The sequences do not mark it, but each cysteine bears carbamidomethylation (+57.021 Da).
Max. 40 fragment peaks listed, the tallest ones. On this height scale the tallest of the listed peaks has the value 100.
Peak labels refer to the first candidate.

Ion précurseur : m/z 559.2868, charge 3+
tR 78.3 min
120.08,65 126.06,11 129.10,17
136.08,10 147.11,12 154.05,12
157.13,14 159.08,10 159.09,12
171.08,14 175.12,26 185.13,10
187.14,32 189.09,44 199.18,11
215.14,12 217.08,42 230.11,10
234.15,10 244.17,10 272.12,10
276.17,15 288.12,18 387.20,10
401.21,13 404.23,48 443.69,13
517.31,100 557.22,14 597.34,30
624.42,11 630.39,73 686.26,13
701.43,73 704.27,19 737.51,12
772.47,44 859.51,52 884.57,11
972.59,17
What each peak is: 517.31 y4; 630.39 y5; 701.43 y6; 859.51 y8; 404.23 y3; 772.47 y7; 189.09 a2; 217.08 b2; 175.12 y1; 704.27 b7; 288.12 int(SEA); 972.59 y9; 276.17 y2; 157.13 int(AL-CO); 557.22 b6-H2O; 686.26 b7-H2O; 159.08 int(SA); 230.11 int(QT); 387.20 y3-NH3; 272.12 int(EAA); 185.13 int(AL)
Candidate: SESEAAELSAALIQTR (high, 99%)
Modifications: none
Formula: C69H118N20O28
Explained intensity: 67%
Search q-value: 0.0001
Neutral mass: 1674.839 Da
Order not shown by the fragments: S1-E2, S3-E7

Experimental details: The sample derives from Methylocystis hydrogenophila. Sample details: strain: SC2; material: cells. The peptides come from proteins digested with trypsin. The mass spectrometer used for acquisition was Q Exactive.